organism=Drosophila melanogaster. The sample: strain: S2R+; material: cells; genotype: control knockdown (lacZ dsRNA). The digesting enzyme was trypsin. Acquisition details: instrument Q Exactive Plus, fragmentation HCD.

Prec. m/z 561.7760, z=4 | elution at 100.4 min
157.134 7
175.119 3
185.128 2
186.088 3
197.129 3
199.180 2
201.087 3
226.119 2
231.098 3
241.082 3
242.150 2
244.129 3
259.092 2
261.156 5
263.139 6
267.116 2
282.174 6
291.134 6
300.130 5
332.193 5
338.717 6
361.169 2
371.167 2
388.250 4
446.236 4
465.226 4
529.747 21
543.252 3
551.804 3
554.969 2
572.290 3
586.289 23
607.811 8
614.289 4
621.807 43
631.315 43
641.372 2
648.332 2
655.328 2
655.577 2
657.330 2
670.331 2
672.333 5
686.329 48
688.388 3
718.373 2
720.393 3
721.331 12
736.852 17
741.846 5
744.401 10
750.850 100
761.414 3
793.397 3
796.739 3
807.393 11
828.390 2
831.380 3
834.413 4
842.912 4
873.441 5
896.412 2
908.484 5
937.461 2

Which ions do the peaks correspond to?
mz,ion
157.134,int LA-CO
185.128,int LA
186.088,int AN
201.087,int AE
231.098,int ET
241.082,int EE-H2O
244.129,y2-NH3
259.092,int EE
261.156,y2
300.130,int ANN
332.193,y3
371.167,int ANNA
446.236,y4
465.226,b8++
529.747,b9++
543.252,y5-NH3
586.289,b10++
614.289,y6-NH3
621.807,b11++
631.315,y6
686.329,b12++
741.846,b13-H2O++
744.401,y7
750.850,b13++
807.393,b14++
842.912,b15++
873.441,y8

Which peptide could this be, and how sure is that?
RAAETERDELAEEIANNANK - 0.99

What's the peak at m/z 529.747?
The peak at m/z 529.747 is assigned to b9++, which represents the first 9 residues (RAAETERDE), charge 2+.

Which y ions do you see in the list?
y2, y3, y4, y6, y7 and y8.

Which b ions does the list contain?
b8, b9, b10, b11, b12, b13, b14 and b15.